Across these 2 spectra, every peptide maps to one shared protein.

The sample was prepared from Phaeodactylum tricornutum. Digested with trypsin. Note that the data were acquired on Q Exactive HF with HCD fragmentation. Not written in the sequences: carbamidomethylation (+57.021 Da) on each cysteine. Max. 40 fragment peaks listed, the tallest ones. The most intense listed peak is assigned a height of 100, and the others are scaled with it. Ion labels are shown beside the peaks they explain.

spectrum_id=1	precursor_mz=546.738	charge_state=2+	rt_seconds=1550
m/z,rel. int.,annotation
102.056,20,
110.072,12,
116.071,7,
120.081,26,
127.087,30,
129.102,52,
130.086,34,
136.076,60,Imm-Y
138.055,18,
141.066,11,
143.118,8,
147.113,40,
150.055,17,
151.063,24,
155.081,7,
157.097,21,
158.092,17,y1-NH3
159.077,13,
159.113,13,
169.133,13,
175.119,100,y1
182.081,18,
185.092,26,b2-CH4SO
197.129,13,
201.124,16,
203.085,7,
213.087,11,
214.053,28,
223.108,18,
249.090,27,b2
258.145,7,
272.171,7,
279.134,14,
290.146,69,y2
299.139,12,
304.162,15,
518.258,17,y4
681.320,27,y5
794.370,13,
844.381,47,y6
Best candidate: TM[+15.9949]YYLDDR, probability 0.99

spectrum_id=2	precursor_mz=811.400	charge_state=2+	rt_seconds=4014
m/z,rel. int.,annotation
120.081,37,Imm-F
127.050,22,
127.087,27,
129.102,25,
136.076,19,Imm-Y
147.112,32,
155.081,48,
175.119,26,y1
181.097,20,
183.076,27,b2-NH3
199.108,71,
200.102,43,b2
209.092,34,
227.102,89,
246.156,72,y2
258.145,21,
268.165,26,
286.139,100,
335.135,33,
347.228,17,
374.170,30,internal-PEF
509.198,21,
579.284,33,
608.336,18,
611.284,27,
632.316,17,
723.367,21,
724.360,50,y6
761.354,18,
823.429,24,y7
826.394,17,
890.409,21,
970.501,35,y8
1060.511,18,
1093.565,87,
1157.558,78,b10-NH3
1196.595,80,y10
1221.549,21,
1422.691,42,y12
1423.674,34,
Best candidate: AQPEPEFVYLSDAR, probability 0.99

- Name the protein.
  NAD(P)-binding domain-containing protein (PHATR_46720, B5Y3K5).

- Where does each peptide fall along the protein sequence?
  TMYYLDDR (179-186), AQPEPEFVYLSDAR (628-641).

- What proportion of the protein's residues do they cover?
  Residues covered: 22; residues in the protein: 795; coverage: 3%.